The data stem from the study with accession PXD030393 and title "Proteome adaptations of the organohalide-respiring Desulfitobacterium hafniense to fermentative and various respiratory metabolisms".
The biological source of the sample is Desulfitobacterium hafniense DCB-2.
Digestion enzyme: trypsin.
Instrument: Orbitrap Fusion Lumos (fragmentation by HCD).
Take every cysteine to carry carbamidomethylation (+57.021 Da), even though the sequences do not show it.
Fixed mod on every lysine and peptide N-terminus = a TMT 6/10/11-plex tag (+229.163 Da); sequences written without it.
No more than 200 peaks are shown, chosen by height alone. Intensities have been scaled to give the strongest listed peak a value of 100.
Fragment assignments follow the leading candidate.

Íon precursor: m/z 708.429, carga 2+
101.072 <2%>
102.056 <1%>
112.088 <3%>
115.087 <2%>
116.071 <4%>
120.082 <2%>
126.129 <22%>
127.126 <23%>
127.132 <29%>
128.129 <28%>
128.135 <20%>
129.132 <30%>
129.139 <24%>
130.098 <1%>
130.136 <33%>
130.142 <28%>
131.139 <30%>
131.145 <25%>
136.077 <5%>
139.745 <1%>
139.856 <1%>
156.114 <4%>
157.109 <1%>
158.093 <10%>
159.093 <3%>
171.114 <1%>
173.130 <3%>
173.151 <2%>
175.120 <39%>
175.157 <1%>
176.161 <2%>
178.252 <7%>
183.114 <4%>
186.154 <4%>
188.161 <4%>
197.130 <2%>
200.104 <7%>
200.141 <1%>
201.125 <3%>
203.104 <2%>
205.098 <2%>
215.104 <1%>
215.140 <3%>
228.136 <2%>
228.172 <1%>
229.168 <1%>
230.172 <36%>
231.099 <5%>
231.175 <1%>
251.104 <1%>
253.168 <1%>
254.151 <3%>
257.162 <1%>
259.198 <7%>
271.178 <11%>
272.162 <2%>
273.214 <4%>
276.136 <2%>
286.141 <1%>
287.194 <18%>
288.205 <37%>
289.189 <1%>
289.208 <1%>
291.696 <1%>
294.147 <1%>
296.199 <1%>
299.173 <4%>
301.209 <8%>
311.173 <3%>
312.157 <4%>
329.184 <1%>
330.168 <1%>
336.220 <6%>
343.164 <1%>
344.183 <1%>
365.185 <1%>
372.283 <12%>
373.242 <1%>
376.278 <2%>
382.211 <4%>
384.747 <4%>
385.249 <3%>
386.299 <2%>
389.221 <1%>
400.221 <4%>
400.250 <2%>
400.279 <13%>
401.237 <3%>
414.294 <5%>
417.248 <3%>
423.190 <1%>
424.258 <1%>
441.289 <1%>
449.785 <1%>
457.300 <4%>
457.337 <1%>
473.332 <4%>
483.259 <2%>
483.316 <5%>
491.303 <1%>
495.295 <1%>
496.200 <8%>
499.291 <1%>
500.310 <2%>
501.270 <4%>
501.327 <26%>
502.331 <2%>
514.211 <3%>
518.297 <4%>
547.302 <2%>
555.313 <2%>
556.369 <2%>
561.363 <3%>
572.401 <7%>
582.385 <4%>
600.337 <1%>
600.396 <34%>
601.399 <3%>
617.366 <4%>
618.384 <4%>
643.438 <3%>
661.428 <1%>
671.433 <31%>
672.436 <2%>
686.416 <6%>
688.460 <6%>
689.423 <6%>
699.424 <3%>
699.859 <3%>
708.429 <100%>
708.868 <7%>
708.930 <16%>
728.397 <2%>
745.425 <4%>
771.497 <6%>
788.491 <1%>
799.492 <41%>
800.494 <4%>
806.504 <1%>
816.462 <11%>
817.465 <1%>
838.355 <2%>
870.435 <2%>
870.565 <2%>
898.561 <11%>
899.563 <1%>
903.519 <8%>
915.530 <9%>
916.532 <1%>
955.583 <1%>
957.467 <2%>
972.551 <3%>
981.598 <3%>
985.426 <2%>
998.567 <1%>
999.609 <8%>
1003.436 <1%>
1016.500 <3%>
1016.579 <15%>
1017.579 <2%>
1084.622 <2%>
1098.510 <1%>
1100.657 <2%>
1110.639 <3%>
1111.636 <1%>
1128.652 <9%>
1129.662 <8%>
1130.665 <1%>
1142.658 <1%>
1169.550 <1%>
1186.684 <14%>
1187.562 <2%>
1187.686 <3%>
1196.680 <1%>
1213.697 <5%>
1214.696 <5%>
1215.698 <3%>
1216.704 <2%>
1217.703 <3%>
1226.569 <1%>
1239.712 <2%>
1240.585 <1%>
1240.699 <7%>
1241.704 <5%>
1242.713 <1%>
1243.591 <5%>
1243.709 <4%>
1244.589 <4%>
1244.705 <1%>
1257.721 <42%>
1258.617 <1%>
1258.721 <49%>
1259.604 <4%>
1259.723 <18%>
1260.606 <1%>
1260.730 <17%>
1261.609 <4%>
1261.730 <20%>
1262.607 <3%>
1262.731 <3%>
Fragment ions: 175.120 -> y1, 288.205 -> y2, 417.248 -> y3, 518.297 -> y4, 617.366 -> y5, 745.425 -> y6, 816.462 -> y7, 915.530 -> y8, 1016.579 -> y9, 287.194 -> b1, 400.279 -> b2, 501.327 -> b3, 600.396 -> b4, 671.433 -> b5, 799.492 -> b6, 898.561 -> b7, 999.609 -> b8, 1128.652 -> b9, 157.109 -> y1-H2O, 158.093 -> y1-NH3, 271.178 -> y2-NH3, 400.221 -> y3-NH3, 501.270 -> y4-NH3, 600.337 -> y5-NH3, 728.397 -> y6-NH3, 998.567 -> y9-H2O, 483.316 -> b3-H2O, 582.385 -> b4-H2O, 981.598 -> b8-H2O, 1110.639 -> b9-H2O, 259.198 -> a1, 372.283 -> a2, 473.332 -> a3, 572.401 -> a4, 643.438 -> a5, 771.497 -> a6, 870.565 -> a7, 1100.657 -> a9, 699.424 -> precursor-H2O^2, 708.429 -> precursor^2, 171.114 -> internal VA, 173.130 -> internal TV-CO, 183.114 -> internal TV-H2O, 197.130 -> internal LT-H2O, 200.104 -> internal AQ, 200.141 -> internal QV-CO, 201.125 -> internal TV, 203.104 -> internal TQ[Deamidated]-CO, 215.140 -> internal LT, 228.136 -> internal QV, 231.099 -> internal TQ[Deamidated], 254.151 -> internal TVA-H2O, 272.162 -> internal TVA, 299.173 -> internal VAQ, 311.173 -> internal QVT-H2O, 312.157 -> internal VTQ[Deamidated]-H2O, 329.184 -> internal QVT, 330.168 -> internal VTQ[Deamidated], 344.183 -> internal TQ[Deamidated]L, 385.249 -> internal LTVA, 101.072 -> Q immonium, 112.088 -> R-NH3 immonium, 230.172 -> cleaved tag, 126.129 -> reporter, 127.126 -> reporter, 127.132 -> reporter, 128.129 -> reporter, 128.135 -> reporter, 129.132 -> reporter, 129.139 -> reporter, 130.136 -> reporter, 130.142 -> reporter, 131.139 -> reporter, 131.145 -> reporter, 231.175 -> cleaved tag isotope, 289.208 -> y2 isotope, 502.331 -> b3 isotope, 601.399 -> b4 isotope, 672.436 -> b5 isotope, 708.930 -> precursor^2 isotope, 800.494 -> b6 isotope, 817.465 -> y7 isotope, 899.563 -> b7 isotope, 916.532 -> y8 isotope, 1017.579 -> y9 isotope, 1111.636 -> b9-H2O isotope, 1129.662 -> b9 isotope, 1130.665 -> b9 2nd isotope
Top candidate: GLTVAQVTQ[Deamidated]LR [99%]
Mods: deamidation on Q9
Elemental formula: C59[13C]4H111N16[15N]O19
Theoretical neutral mass: 1414.8347 Da
Intensity explained: 68%
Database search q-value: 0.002
Source protein: Large ribosomal subunit protein uL10 (rplJ, B8G1V2)
Protein's organism: Desulfitobacterium hafniense
Measured neutral mass: 1414.843 Da
Residues whose order the peaks leave open: none